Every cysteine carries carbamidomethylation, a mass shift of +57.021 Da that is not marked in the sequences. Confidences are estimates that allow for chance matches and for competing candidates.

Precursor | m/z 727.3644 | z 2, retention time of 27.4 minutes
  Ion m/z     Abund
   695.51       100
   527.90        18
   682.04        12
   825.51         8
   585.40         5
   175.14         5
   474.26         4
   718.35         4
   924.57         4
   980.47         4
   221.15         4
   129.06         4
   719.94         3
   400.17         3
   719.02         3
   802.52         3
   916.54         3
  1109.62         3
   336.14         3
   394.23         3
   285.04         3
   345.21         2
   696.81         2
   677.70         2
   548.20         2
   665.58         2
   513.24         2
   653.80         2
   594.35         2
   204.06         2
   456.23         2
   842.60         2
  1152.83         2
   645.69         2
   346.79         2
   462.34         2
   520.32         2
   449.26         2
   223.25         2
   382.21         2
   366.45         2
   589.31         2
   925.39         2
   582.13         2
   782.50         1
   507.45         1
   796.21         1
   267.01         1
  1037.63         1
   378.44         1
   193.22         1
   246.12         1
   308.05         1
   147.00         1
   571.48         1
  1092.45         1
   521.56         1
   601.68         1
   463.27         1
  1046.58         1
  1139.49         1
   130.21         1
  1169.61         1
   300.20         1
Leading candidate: M[+15.9949]HDIVPRDELGR (secure, 99%)
Chemical formula: C60H100N20O20S | Calculated monoisotopic mass: 1452.7143 Da | Share of listed intensity explained: 24% | Bond coverage: 5 of 11 | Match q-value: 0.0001 | Source protein: Fatty acid synthase (MSMEI_4637, I7GCU8) | Precursor neutral mass: 1452.714 Da | Residues the ladder does not order: M1-H2, I4-D8, L10-G11
Explained peaks:
175.14,y1
345.21,y3
474.26,y4
527.90,y9++
585.40,y10++
285.04,b2
400.17,b3
980.47,b8
1109.62,b9
825.51,y7-NH3
924.57,y8-NH3
718.35,p-H2O++
925.39,y8-NH3 isotope

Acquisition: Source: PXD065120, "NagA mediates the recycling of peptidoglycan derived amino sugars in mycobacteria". The biological source of the sample is Mycolicibacterium smegmatis. Conditions of this sample: material: whole cells; medium: Middlebrook 7H9; time: mid-exponential phase (OD600 0.8); genotype: nagA deletion mutant. The digest was prepared with trypsin. These spectra were measured on Orbitrap Fusion. Expect fragment mass errors of up to 0.5 m/z.